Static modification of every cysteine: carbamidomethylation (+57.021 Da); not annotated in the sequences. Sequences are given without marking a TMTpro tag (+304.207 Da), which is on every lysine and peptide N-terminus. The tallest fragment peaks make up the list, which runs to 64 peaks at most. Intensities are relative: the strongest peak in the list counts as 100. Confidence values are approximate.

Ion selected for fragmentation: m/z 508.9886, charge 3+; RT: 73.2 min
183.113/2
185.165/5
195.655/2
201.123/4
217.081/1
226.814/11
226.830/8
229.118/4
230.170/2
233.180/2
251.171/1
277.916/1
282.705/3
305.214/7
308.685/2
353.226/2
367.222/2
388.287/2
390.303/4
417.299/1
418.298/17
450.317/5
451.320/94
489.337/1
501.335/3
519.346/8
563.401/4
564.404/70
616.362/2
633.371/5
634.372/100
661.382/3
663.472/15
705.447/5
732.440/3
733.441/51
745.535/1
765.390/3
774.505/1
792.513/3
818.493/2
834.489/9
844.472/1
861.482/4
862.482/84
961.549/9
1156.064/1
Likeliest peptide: ITDVEVLK (near certain, 99%)
Mods: only the fixed ones; Formula: C57[13C]14H123N11[15N]4O20; Calculated monoisotopic mass: 1523.9420 Da; Precursor error: +1.3 ppm
Labelled peaks: 451.32 y1, 564.40 y2, 282.71 y2^2+, 663.47 y3, 792.51 y4, 418.30 b1, 519.35 b2, 634.37 b3, 733.44 b4, 862.48 b5, 961.55 b6, 774.51 y4-18, 501.34 b2-18, 616.36 b3-18, 844.47 b5-18, 390.30 a1, 705.45 a4, 834.49 a5, 201.12 int(VE-28), 217.08 int(TD), 229.12 int(VE), 305.21 intact tag

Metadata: Protease: trypsin. Instrument = Orbitrap Fusion Lumos.